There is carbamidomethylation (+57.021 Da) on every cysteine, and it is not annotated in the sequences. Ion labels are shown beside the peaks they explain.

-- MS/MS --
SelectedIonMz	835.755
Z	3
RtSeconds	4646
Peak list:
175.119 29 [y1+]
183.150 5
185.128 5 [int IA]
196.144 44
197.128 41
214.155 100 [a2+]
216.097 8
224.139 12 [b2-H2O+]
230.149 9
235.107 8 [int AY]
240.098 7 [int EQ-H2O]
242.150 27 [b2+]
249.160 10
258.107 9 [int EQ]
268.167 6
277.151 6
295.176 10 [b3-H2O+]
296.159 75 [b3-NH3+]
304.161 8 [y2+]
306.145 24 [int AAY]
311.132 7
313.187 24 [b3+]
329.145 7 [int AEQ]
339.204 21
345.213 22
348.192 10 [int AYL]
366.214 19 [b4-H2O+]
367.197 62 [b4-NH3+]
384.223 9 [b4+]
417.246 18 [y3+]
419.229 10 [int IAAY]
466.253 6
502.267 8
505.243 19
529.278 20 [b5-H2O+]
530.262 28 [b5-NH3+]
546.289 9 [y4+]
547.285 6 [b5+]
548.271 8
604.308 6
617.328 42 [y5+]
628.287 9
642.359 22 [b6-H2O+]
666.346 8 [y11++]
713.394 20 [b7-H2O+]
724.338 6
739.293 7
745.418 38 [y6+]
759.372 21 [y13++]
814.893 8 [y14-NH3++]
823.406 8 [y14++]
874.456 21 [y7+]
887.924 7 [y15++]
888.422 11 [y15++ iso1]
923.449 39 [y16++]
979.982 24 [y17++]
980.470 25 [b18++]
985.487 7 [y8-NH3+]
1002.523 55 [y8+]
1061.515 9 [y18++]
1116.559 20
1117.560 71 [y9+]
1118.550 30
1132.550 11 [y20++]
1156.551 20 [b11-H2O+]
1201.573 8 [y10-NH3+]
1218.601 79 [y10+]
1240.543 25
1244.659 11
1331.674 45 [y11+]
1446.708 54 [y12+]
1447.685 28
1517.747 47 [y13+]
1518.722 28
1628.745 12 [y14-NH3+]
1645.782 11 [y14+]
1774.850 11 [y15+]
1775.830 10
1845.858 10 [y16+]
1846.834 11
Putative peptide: QIAAYLAEQADLTDQEKAEIER (prob. 99%)
Molecular formula: C107H173N29O40 | Calculated monoisotopic mass: 2504.2395 Da | Bonds covered: 20 of 21 | Protein's organism: Streptococcus mutans | Observed mass: 2504.243 Da

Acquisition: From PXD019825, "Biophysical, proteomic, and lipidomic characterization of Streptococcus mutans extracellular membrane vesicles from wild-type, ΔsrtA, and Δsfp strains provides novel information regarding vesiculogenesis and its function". In terms of species, the sample is from Streptococcus mutans serotype C. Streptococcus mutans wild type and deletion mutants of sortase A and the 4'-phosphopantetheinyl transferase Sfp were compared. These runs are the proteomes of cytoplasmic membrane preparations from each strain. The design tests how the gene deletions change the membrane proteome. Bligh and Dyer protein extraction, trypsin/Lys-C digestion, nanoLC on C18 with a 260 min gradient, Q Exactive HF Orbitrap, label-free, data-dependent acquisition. The sample: material: cytoplasmic membrane; medium: Terleckyj defined medium; genotype: srtA deletion. The enzyme used for digestion was trypsin. Measurements were performed with Q Exactive HF as the instrument.